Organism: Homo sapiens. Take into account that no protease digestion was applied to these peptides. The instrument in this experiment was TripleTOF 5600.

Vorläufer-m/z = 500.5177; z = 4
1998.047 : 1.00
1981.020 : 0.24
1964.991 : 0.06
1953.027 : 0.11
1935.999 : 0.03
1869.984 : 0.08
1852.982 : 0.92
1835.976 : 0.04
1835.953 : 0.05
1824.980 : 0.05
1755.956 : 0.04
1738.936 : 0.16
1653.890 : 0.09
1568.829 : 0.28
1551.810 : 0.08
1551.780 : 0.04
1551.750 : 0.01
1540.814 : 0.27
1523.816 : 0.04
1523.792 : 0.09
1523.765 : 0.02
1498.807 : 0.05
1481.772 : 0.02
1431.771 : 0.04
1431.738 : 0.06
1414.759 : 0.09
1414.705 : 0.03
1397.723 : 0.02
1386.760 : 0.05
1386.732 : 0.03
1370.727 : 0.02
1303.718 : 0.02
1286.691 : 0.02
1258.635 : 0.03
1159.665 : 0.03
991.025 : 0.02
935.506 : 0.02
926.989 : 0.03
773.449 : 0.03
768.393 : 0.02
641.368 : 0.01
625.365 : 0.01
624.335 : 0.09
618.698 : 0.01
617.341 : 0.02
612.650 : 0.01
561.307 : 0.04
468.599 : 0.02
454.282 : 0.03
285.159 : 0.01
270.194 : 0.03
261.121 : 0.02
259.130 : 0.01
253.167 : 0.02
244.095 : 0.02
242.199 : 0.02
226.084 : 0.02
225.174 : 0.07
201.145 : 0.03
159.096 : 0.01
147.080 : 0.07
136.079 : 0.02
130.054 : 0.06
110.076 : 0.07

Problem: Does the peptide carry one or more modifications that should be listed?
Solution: No, there is none to report.

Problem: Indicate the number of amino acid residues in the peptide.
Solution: Residues: 16.

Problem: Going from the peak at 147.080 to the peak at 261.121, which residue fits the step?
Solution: The spacing of 114.041 matches asparagine (N), whose residue mass is 114.043.

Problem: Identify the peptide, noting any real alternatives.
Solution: RLPSYRSWRTQHIGNQ
Assignment confidence: high, 99%

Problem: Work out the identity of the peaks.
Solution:
147.080 y1
261.121 y2
270.194 b2
454.282 b4
617.341 b5
773.449 b6
1303.718 b10
1431.771 b11
1568.829 b12
561.307 b13³⁺
1738.936 b14
1852.982 b15
926.989 b15²⁺
130.054 y1-NH3
244.095 y2-NH3
253.167 b2-NH3
1286.691 b10-NH3
1414.759 b11-NH3
1551.780 b12-NH3
1835.953 b15-NH3
242.199 a2
1540.814 a12
1824.980 a15
285.159 internal-IGN
136.079 imm. Y

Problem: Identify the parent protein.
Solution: Receptor-type tyrosine-protein phosphatase C (PTPRC, P08575), residues 950 to 965.